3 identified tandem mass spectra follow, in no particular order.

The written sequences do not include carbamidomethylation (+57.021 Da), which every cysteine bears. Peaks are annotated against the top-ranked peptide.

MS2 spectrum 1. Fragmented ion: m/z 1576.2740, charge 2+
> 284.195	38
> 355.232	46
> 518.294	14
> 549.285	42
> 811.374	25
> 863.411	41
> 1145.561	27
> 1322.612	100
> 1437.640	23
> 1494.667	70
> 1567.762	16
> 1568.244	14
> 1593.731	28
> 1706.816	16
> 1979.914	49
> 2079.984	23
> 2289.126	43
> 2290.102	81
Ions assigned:
* 549.285 = y5+
* 811.374 = y7+ +FD
* 1322.612 = y12+
* 1437.640 = y13+ +D
* 1494.667 = y14+ +G
* 1593.731 = y15+ +V
* 1706.816 = y16+ +I
* 1979.914 = y19+ +SAD
* 2289.126 = y22+ +PIV
* 284.195 = b3+ +GIL
* 355.232 = b4+ +A
* 518.294 = b5+ +Y
* 863.411 = b8+ +TED
* 1567.762 = p-NH3++
Likeliest peptide: GILAYTEDPIVSADIVGDSHSSIFDATETK
Estimated probability: 90%
Residues the ladder does not order: G1-L3, T6-D8, P9-V11, S12-D14, S19-I23, F24-D25, A26-K30

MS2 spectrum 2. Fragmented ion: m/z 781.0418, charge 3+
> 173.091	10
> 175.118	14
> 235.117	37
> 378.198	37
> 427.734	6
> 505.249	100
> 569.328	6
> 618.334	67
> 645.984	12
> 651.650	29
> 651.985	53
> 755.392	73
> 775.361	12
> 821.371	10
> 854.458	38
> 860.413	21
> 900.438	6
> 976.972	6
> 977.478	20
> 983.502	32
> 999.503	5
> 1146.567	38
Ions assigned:
* 175.118 = y1+ +R
* 505.249 = y4+ +GSW
* 618.334 = y5+ +I
* 755.392 = y6+ +H
* 378.198 = y6++
* 854.458 = y7+ +V
* 427.734 = y7++
* 983.502 = y8+ +E
* 1146.567 = y9+ +Y
* 976.972 = y17++
* 173.091 = b2+ +AT
* 775.361 = p-NH3+++
* 235.117 = internal PH
Likeliest peptide: ATTDPHSGPMSIYEVHIGSWR
Estimated probability: 90%
Residues the ladder does not order: A1-T2, T3-D4, P5-I12, G18-W20

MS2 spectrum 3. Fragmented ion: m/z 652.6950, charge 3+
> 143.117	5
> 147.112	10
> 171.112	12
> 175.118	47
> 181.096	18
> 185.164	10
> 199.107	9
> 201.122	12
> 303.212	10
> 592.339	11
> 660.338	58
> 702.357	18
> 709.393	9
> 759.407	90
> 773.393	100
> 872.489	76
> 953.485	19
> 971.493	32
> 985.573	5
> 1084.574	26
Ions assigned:
* 175.118 = y1+ +R
* 303.212 = y2+ +K
* 660.338 = y5+ +NNE
* 759.407 = y6+ +V
* 872.489 = y7+ +I
* 985.573 = y8+ +I
* 592.339 = y10++ +PT
* 702.357 = b6+
* 773.393 = b7+ +A
* 971.493 = b9+ +PT
* 1084.574 = b10+ +I
* 709.393 = b7-CH4SO+
* 953.485 = b9-H2O+
* 143.117 = internal LG-CO
* 171.112 = internal LG
* 181.096 = internal PT-H2O
* 199.107 = internal PT
Likeliest peptide: RLM[Oxidation]DLGAPTIIVNNEKR
Estimated probability: 99%
Residues the ladder does not order: R1-G6, P8-T9, N13-E15

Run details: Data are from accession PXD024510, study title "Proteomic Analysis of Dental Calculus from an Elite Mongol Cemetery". Experimental condition: organism: Homo sapiens; material: dental calculus (archaeological); extract: SP3 protein extraction, trypsin digest. Digestion protease: trypsin. The peptides were measured on Q Exactive.